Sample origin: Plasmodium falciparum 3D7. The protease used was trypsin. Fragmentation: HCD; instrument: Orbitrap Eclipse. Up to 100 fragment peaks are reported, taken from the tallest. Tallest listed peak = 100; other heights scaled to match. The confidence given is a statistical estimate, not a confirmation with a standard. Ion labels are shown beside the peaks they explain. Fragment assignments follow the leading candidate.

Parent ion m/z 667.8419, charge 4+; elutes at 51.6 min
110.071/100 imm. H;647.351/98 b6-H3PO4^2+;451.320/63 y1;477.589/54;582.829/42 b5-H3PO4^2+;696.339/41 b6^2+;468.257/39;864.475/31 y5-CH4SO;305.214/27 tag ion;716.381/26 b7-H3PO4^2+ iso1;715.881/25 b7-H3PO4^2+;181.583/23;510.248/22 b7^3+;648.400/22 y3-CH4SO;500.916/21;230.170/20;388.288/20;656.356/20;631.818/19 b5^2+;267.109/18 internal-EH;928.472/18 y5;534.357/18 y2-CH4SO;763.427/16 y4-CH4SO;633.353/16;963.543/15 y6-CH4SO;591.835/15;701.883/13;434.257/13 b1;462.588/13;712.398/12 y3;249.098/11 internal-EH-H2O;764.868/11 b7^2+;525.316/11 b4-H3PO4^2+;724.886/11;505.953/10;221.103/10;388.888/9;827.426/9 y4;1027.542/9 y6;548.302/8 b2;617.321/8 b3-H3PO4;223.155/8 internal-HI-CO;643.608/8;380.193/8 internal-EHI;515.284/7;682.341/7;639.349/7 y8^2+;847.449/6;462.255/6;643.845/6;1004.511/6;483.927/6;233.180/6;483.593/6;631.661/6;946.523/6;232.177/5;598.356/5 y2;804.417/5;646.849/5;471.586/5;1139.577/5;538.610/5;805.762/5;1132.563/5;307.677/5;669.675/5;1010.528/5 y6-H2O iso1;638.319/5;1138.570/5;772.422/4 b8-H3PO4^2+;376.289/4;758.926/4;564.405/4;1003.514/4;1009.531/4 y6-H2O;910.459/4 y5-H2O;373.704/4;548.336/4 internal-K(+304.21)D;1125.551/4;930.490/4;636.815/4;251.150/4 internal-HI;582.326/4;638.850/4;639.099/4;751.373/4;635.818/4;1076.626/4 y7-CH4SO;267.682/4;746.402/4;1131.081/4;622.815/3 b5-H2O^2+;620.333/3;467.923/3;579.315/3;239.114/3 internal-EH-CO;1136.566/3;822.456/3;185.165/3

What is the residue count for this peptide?
Residues: 14.

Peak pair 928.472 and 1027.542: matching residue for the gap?
The spacing comes out at 99.070. That corresponds to valine (V), residue mass 99.068.

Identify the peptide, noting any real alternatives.
(+304.21)-ENS(+79.97)K(+304.21)DEHIVTDNM(+15.99)K(+304.21) 0.99

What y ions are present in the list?
y1, y2, y3, y4, y5, y6 and y8.

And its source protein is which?
tRNA (guanine-N(7)-)-methyltransferase (PF3D7_1127300, Q8II90), residues 60 to 73.

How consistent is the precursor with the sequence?
The calculated m/z equals 667.8422; accordingly, the error equals -0.4 ppm.